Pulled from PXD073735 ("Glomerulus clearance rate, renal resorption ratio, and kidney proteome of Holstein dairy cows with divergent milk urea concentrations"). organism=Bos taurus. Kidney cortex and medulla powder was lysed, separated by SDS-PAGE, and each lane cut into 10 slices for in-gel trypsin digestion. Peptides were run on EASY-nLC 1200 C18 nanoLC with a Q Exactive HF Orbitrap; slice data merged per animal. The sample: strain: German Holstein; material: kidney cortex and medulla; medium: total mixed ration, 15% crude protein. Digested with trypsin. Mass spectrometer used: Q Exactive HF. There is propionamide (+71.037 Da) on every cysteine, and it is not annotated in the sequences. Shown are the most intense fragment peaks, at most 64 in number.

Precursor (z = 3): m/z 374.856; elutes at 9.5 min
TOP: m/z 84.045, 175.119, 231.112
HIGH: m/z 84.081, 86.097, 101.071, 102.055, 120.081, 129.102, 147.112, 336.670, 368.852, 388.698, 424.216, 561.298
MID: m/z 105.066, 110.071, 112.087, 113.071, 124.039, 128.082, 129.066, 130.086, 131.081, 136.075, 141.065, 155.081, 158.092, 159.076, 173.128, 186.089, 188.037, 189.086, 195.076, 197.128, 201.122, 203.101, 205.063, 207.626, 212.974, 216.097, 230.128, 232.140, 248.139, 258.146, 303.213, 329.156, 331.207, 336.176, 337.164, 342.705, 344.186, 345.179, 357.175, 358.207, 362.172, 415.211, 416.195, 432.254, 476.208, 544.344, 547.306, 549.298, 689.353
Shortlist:
1. QFASQEEKR (0.99)
Modifications: none | Molecular formula: C47H75N15O17 | Monoisotopic mass: 1121.5465 Da | Share of listed intensity explained: 57% | Cleavages seen: 7 of 8 | Protein match: non-specific serine/threonine protein kinase (SLK, G3X696) | Position in protein: 1112-1120 | Species: Bos taurus | Precursor neutral mass: 1121.546 Da
Interpreted peaks: Imm-E-H2O (84.045), Imm-K-NH3 (84.081), a1 (101.071), Imm-E (102.055), Imm-R-NH3 (112.087), Imm-F (120.081), internal AS-CO (131.081), internal AS-H2O (141.065), y1-NH3 (158.092), internal AS (159.076), y1 (175.119), y3-H2O^2+ (207.626), internal SQ (216.097), a2 (248.139), internal EK (258.146), y2 (303.213), b3-H2O (329.156), y5-H2O^2+ (336.176), y5-NH3^2+ (336.670), y5^2+ (345.179), prec-H2O^3+ (368.852), y6^2+ (388.698), y7-H2O^2+ (415.211), b4-H2O (416.195), y7^2+ (424.216), y3 (432.254), y4 (561.298), y5 (689.353)